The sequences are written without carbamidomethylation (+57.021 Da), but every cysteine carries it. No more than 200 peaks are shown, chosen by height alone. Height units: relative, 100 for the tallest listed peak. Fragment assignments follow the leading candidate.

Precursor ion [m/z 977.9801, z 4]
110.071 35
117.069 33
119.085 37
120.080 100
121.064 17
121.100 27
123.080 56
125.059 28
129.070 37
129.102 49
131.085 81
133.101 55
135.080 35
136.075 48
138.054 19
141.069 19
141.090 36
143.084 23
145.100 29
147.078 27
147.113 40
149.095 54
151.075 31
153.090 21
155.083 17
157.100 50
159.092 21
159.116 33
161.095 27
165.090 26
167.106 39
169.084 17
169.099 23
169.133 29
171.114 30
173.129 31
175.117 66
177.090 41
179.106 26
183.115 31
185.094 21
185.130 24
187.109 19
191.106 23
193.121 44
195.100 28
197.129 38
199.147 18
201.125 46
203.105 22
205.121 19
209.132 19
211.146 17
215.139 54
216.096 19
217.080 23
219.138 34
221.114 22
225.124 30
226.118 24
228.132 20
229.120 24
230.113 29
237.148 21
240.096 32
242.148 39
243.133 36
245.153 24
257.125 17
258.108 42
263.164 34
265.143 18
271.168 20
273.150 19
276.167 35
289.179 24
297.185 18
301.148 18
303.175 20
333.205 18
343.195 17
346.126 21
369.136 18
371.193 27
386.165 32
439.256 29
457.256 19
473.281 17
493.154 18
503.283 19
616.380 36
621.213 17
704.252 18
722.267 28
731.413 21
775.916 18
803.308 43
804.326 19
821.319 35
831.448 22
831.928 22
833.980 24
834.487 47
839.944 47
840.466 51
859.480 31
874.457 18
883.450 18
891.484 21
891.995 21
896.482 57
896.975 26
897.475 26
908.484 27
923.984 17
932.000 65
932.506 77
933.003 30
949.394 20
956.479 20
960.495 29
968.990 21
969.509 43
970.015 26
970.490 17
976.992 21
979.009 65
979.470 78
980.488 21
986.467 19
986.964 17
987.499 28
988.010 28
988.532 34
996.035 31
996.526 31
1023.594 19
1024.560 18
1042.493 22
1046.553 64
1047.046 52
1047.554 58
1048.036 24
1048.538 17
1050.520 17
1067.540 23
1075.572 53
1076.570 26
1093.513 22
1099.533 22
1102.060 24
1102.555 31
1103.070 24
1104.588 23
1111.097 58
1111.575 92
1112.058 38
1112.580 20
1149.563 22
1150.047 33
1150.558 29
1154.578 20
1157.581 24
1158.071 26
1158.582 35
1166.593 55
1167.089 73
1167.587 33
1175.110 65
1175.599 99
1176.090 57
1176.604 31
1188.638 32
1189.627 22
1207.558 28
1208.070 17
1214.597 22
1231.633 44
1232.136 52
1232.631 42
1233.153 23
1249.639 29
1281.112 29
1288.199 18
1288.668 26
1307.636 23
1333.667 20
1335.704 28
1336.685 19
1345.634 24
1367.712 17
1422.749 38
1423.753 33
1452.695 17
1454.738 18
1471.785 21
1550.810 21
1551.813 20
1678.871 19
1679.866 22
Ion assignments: F immonium at 120.080 | y16++ isotope at 932.506 | y20-NH3++ isotope at 1167.089 | y1 at 175.117 | y16++ at 932.000 | y20++ at 1175.110 | y18++ at 1046.553 | y19++ at 1111.097 | y18++ 2nd isotope at 1047.554 | y15++ at 896.482 | y20-NH3++ at 1166.593 | y9 at 1075.572 | y21++ isotope at 1232.136 | y18++ isotope at 1047.046 | y14++ at 839.944 | y21++ at 1231.633 | b7-H2O at 803.308 | y21++ 2nd isotope at 1232.631 | y12 at 1422.749 | y5 at 616.380 | b7 at 821.319 | y8 at 988.532 | y12 isotope at 1423.753 | y20-NH3++ 2nd isotope at 1167.587 | int QQE at 386.165 | y10 at 1188.638 | y19-H2O++ isotope at 1102.555 | y17++ at 996.035 | y16++ 2nd isotope at 933.003 | y11 at 1335.704 | b6 at 722.267 | y25+++ at 987.499 | int EQL at 371.193 | y9 isotope at 1076.570 | y19-H2O++ at 1102.060 | b2 at 217.080 | y14 isotope at 1679.866 | y6 at 731.413 | b3 at 346.126 | y25-H2O++ at 1471.785 | y13 at 1550.810 | y13 isotope at 1551.813 | b8 at 949.394 | y2 at 303.175 | y14 at 1678.871 | y22++ at 1288.199 | int TQA at 301.148 | b6-H2O at 704.252 | b4 at 493.154 | y13++ at 775.916 | b5 at 621.213
Peptide candidates:
#1 SEEM[+15.9949]QTVQQEQLLQETQALQQSFLSEKDSLLQR 90%
Molecular formula: C164H270N46O62S
Calculated mass: 3907.9109 Da
Precursor mass error: -5.0 ppm
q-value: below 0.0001
Taxon: Homo sapiens
Neutral mass: 3907.891 Da
Stretches of unproven order: S1-E2, Q9-Q11, E26-K27, S29-L31

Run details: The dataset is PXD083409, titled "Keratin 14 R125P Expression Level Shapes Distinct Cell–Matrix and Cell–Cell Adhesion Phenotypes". organism=Homo sapiens. Experimental condition: material: integrin adhesion complexes from keratinocytes; time: 72 h culture; extract: DTBP-crosslinked integrin adhesion complex isolation, in-gel trypsin digestion. The peptides result from digestion with trypsin. Tandem mass spectra were obtained on Q Exactive HF.